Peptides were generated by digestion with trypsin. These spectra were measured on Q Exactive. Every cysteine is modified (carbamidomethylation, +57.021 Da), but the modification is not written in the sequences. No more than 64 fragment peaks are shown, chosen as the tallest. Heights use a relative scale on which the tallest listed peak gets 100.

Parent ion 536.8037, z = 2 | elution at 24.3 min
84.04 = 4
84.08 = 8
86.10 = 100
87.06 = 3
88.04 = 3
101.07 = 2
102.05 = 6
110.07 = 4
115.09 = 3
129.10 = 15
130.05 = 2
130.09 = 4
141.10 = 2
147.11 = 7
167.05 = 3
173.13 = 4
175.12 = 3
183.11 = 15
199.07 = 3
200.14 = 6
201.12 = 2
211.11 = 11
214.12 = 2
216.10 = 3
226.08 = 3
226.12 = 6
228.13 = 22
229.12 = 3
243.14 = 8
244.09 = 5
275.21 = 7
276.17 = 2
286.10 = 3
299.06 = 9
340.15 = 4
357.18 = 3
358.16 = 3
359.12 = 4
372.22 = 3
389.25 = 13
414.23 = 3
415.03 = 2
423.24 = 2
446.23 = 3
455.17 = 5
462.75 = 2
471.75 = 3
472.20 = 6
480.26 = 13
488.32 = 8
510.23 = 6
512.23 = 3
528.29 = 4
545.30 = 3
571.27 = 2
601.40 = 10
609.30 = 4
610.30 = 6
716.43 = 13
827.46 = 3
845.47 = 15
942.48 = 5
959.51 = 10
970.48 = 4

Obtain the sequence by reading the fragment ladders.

The neutral mass is 1071.593 Da for the 2+ precursor at m/z 536.8037.

y series, C-terminal residue first, counted from water plus a proton (19.018):
y1 147.11: +128.09 = K
y2 275.21: +128.10 = K
y3 389.25: +114.04 = N
y4 488.32: +99.07 = V
y5 601.40: +113.08 = L/I
y6 716.43: +115.03 = D
y7 845.47: +129.04 = E
y8 959.51: +114.04 = N
MH+ - last y ion: 113.09 = L/I

b ladder as read from the N-terminus, with a proton (1.007) as the base:
b2 228.13: +227.12 = perhaps A + R, or L/I + N, or Q + V (order unknown)
b3 357.18: +129.05 = E
b4 472.20: +115.02 = D

The peptide LNEDLVNKK is the match, with a theoretical mass of 1071.592 Da. Note that the steps do not separate L from I.

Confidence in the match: 99%
What each peak is: 84.04 = Imm-E-H2O, 84.08 = Imm-K-NH3, 86.10 = Imm-L/I, 87.06 = Imm-N, 88.04 = Imm-D, 102.05 = Imm-E, 129.10 = y1-H2O, 130.09 = y1-NH3, 147.11 = y1, 200.14 = a2, 201.12 = internal DL-CO, 211.11 = b2-NH3, 214.12 = internal VN, 216.10 = internal NE-CO, 226.08 = internal NE-H2O, 228.13 = b2, 229.12 = internal DL, 243.14 = internal NK, 244.09 = internal NE, 275.21 = y2, 340.15 = b3-NH3, 357.18 = b3, 358.16 = internal EDL, 359.12 = internal NED, 372.22 = y3-NH3, 389.25 = y3, 414.23 = y7-H2O++, 423.24 = y7++, 455.17 = b4-NH3, 471.75 = y8-NH3++, 472.20 = b4, 480.26 = y8++, 488.32 = y4, 528.29 = precursor-NH3++, 601.40 = y5, 716.43 = y6, 827.46 = y7-H2O, 845.47 = y7, 942.48 = y8-NH3, 959.51 = y8